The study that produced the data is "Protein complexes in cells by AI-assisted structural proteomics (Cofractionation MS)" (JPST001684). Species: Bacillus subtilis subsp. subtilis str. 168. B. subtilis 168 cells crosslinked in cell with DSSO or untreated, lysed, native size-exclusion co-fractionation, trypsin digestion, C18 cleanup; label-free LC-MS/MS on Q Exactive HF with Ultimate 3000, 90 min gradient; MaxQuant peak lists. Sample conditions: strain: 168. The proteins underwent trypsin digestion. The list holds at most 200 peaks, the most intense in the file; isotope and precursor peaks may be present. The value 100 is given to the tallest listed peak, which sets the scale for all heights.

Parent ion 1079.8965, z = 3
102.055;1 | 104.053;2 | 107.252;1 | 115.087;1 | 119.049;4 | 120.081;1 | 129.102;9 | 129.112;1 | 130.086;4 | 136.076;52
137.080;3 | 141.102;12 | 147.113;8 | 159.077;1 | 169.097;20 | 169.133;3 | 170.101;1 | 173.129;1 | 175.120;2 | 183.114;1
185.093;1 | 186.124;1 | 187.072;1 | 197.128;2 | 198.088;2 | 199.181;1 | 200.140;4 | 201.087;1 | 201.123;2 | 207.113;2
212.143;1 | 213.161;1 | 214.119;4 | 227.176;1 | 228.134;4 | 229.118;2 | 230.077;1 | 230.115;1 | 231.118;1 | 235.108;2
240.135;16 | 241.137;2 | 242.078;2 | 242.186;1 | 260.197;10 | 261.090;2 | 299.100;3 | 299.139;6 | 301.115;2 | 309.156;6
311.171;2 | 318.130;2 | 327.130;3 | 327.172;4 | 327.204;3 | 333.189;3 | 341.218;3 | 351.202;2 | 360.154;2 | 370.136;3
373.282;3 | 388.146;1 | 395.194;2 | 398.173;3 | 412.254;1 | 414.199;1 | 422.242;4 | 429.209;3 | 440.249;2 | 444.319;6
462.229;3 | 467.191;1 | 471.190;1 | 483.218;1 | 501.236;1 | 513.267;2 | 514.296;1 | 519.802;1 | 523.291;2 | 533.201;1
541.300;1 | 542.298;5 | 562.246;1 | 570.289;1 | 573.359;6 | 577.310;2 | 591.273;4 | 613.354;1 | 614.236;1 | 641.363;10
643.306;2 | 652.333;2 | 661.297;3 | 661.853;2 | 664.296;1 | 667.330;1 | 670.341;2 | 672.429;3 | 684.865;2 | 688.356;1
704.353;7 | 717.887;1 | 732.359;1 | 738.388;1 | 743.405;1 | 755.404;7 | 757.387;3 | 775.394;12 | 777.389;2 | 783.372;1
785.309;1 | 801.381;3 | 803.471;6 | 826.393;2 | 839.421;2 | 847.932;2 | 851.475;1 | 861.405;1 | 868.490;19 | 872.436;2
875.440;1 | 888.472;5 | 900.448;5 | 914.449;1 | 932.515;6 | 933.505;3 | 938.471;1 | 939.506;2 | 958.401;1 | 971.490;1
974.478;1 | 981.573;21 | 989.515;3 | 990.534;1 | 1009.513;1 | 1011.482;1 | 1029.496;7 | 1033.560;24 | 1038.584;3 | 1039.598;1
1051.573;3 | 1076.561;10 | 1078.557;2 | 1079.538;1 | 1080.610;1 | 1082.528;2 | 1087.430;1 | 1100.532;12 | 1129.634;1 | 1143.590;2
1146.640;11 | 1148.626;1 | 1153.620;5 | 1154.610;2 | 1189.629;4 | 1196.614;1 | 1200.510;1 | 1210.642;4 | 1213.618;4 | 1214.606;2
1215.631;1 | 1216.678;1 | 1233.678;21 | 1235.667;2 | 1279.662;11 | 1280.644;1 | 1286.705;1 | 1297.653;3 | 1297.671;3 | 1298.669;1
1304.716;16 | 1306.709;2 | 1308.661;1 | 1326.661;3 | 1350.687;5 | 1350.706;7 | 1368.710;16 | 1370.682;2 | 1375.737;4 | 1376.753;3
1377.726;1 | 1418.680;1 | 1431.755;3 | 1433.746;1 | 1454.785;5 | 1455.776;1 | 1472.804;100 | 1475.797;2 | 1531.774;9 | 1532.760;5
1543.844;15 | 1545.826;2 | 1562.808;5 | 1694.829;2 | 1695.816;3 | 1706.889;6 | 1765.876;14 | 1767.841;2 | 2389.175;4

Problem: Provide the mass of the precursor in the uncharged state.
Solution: First m/z − 1.00728, then × 3: 3236.668 Da.

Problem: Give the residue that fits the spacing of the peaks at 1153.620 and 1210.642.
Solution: Peak-to-peak difference 57.022; matches glycine (G), residue mass 57.021.

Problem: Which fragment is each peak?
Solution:
y1+ +K: 147.113
y2+ +L: 260.197
y3+ +I: 373.282
y4+ +A: 444.319
y5+ +E: 573.359
y6+ +V: 672.429
y7+ +M: 803.471
y8+ +E: 932.515
y9+ +T: 1033.560
y10+ +L: 1146.640
y11+ +S: 1233.678
y12+ +A: 1304.716
y13+ +A: 1375.737
y14+ +P: 1472.804
y15+ +A: 1543.844
y16+ +Y: 1706.889
b2+ +KG: 186.124
b5+ +GGE: 429.209
b6+ +I: 542.298
b7+ +V: 641.363
b8+ +N: 755.404
b9+ +L: 868.490
b10+ +L: 981.573
b11+ +G: 1038.584
b11++: 519.802
b12+ +N[Deamidated]: 1153.620
b12++: 577.310
b13+ +G: 1210.642
b14+ +S: 1297.671
b15+ +A: 1368.710
b15++: 684.865
b16+ +Y: 1531.774
b17+ +Y: 1694.829
b17++: 847.932
b18+ +A: 1765.876
y1-H2O+: 129.102
y1-NH3+: 130.086
y2-H2O+: 242.186
y12-H2O+: 1286.705
y14-H2O+: 1454.785
b2-NH3+: 169.097
b14-H2O+: 1279.662
b14-NH3+: 1280.644
b15-H2O+: 1350.706
b16-H2O++: 757.387
a6+: 514.296
internal SA: 159.077
internal SL-CO: 173.129
internal SL-H2O: 183.114
internal GE: 187.072
internal LL-CO: 199.181
internal NL-CO: 200.140
internal EA: 201.087
internal SL: 201.123
internal AY-CO: 207.113
internal IV: 213.161
internal VN: 214.119
internal LL: 227.176
internal NL: 228.134
internal VE: 229.118
internal GN[Deamidated]G: 230.077
internal AAS: 230.115
internal MV: 231.118
internal AY: 235.108
internal APA: 240.135
internal EM: 261.090
internal GGGE: 301.115
internal APAA: 311.171
internal IVN: 327.204
internal NLL: 341.218
internal AYY: 398.173
internal PAASL: 440.249
internal PAASLT: 541.300
imm E: 102.055
imm M: 104.053
imm Y: 136.076
imm Y 13C: 137.080
b2-NH3+ 13C: 170.101
internal APA 13C: 241.137
b14+ 13C: 1298.669
y14-H2O+ 13C: 1455.776

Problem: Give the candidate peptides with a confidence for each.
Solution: KGGGEIVNLLGN[Deamidated]GSAYYAPAASLTEMVEAILK
Certainty: 99%

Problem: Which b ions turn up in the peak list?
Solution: b2, b5, b6, b7, b8, b9, b10, b11, b12, b13, b14, b15, b16, b17 and b18.

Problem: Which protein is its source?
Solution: Malate dehydrogenase (mdh, P49814), residues 216 to 247.

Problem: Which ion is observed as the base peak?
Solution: m/z 1472.804: y14+, the last 14 residues (PAASLTEMVEAILK), charge 1+.

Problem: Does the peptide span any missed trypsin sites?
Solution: Yes; the enzyme missed 1, after K1.